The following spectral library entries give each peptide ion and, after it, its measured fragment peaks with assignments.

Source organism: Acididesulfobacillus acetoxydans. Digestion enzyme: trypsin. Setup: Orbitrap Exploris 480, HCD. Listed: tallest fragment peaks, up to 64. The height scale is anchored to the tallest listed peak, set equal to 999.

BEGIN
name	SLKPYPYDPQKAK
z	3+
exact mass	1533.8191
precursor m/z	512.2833
|ProductMz|I(rel)|assignment|
|---:|---:|---:|
|101.072|64|imm. Q|
|104.053|117||
|110.072|81||
|115.087|112||
|120.081|224||
|129.103|999|y1-H2O+|
|130.087|65|y1-NH3+|
|136.076|210|imm. Y|
|147.113|195|y1+|
|173.129|509|a2+|
|175.120|164||
|191.120|111||
|201.125|120|b2+|
|214.097|78||
|226.121|99|internal-PQ|
|233.129|304|internal-PY-CO|
|246.157|290||
|252.074|68||
|261.125|148|internal-PY|
|281.174|103||
|286.183|436|y5++|
|329.701|119||
|343.698|116|b6++|
|346.244|123|y3+|
|354.212|84|internal-PQK|
|374.201|67||
|376.154|324|internal-PYD|
|389.221|103|internal-KPY|
|425.252|111|internal-PQKA|
|426.269|72|b4+|
|447.234|133||
|447.736|764||
|463.256|99||
|472.253|98||
|473.753|310|y8++|
|474.249|106||
|494.253|101||
|502.768|325||
|503.271|536||
|503.780|78||
|506.592|71||
|555.284|87|y9++|
|561.344|66|a5+|
|571.358|990|y5+|
|576.311|139||
|584.316|172||
|589.338|890|b5+|
|636.267|116|internal-PYPYD|
|657.409|75||
|667.860|179|y11++|
|686.385|328|b6+|
|687.374|159||
|704.372|108||
|705.364|64||
|715.352|94||
|764.365|233||
|776.380|115||
|777.377|261||
|787.393|138||
|832.431|72|b7-NH3+|
|849.453|199|b7+|
|858.441|86||
|946.498|350|y8+|
|964.470|80|b8+|
END
Est. probability: 99%

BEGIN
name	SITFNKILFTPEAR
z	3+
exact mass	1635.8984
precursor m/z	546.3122
|ProductMz|I(rel)|assignment|
|---:|---:|---:|
|101.071|39||
|102.056|61|imm. E|
|120.081|314|imm. F|
|129.103|520||
|136.077|70||
|173.129|999|a2+|
|175.120|207|y1+|
|185.166|86||
|201.124|245|b2+|
|221.130|115|internal-TF-CO|
|222.657|50||
|226.121|60||
|235.109|41||
|236.631|115|y4++|
|243.146|119|internal-NK|
|246.158|124|y2+|
|249.124|70|internal-TF|
|287.153|93|y5++|
|363.170|42|internal-TFN|
|393.735|71|b7-H2O++|
|404.673|53||
|452.931|70||
|455.224|64|y4-NH3+|
|458.286|43||
|472.254|392|y4+|
|474.244|54||
|491.267|54|internal-TFNK|
|501.952|91||
|503.301|40|internal-FNKI|
|521.823|93||
|537.817|44|y9++|
|539.952|87||
|540.294|117||
|540.637|71|p-NH3+++|
|557.337|224||
|563.278|43|b5+|
|573.302|193|y5+|
|574.314|43||
|586.338|60|y10-NH3++|
|587.335|76||
|604.349|124||
|614.845|221||
|621.861|55||
|629.814|53||
|659.095|48||
|659.598|73||
|678.891|73||
|709.892|40|y12-H2O++|
|717.436|63||
|718.429|43||
|718.905|107|y12++|
|720.368|329|y6+|
|735.885|57||
|769.831|51||
|786.460|53|b7-H2O+|
|804.474|92|b7+|
|809.949|56||
|810.445|72||
|810.937|42||
|815.436|54|y7-H2O+|
|833.457|432|y7+|
|864.498|64||
|946.538|224|y8+|
|1130.499|52||
END
Est. probability: 99%